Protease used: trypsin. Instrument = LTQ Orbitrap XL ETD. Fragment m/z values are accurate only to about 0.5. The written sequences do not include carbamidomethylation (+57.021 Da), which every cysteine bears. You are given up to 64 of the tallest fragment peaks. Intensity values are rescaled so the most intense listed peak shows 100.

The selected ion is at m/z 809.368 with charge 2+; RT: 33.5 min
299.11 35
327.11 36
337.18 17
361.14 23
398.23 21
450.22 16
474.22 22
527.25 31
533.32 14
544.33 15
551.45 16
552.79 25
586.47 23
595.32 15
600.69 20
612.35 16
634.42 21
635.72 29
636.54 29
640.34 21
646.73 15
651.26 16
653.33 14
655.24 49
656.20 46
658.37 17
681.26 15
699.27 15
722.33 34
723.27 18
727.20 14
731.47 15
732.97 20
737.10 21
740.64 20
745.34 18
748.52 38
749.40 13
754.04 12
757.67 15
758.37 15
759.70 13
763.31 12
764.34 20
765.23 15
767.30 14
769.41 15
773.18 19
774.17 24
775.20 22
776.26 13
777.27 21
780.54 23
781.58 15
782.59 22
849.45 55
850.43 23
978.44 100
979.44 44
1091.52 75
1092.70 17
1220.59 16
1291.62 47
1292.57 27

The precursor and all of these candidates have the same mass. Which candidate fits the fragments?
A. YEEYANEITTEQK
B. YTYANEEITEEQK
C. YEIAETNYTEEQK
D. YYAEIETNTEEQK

Answer D: YYAEIETNTEEQK. Matches (b and y ions) = 1 for A, 3 for B, 2 for C and 14 for D.

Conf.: 99%
Fragment annotation: [(978.44, "y8"), (1091.52, "y9"), (849.45, "y7"), (1291.62, "y11"), (979.44, "y8 isotope"), (748.52, "y6"), (327.11, "b2"), (299.11, "a2"), (527.25, "b4"), (1292.57, "y11 isotope"), (850.43, "y7 isotope"), (398.23, "b3"), (640.34, "b5"), (634.42, "y5"), (1092.70, "y9 isotope"), (612.35, "a5"), (1220.59, "y10"), (769.41, "b6"), (533.32, "y4"), (749.40, "y6 isotope")]